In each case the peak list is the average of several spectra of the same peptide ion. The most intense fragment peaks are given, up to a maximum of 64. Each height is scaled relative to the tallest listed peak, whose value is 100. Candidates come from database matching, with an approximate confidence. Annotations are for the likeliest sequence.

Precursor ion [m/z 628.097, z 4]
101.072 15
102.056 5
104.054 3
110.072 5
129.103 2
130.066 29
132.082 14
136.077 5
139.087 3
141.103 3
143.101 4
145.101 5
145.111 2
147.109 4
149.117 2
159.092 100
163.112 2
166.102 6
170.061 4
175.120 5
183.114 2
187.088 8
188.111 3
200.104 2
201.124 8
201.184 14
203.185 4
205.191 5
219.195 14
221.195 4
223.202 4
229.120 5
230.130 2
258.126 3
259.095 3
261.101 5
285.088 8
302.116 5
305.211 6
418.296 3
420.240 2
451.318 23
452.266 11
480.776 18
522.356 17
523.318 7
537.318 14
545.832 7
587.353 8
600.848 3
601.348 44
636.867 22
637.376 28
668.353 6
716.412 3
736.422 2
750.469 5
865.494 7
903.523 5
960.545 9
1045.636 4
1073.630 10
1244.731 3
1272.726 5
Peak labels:
m/z 451.32: y1
m/z 522.36: y2
m/z 750.47: y4
m/z 865.49: y5
m/z 903.52: b5
m/z 452.27: b5^2
m/z 960.55: b6
m/z 480.78: b6^2
m/z 1073.63: b7
m/z 537.32: b7^2
m/z 601.35: b8^2
m/z 1272.73: b9
m/z 636.87: b9^2
m/z 1045.64: a7
m/z 1244.73: a9
m/z 200.10: internal QA
m/z 201.12: internal VE-28
m/z 229.12: internal VE
m/z 230.13: internal AW-28
m/z 258.13: internal AW
m/z 302.12: internal WD
m/z 101.07: imm Q
m/z 102.06: imm E
m/z 159.09: imm W
m/z 305.21: cleaved tag
m/z 637.38: b9^2 M+1
Candidate: [+304.2054]-RVEVDGIQAWWDLDAK[+304.2054]
Estimated confidence: firm
Modifications: an iTRAQ 8-plex tag on the N-terminus and an iTRAQ 8-plex tag on K16 | Molecular formula: C100[13C]14H177N29[15N]2O32 | Protein match: Isoleucine--tRNA ligase (ileS, P00956)

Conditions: The sample under study is from Escherichia coli. Spectra were acquired by HCD fragmentation.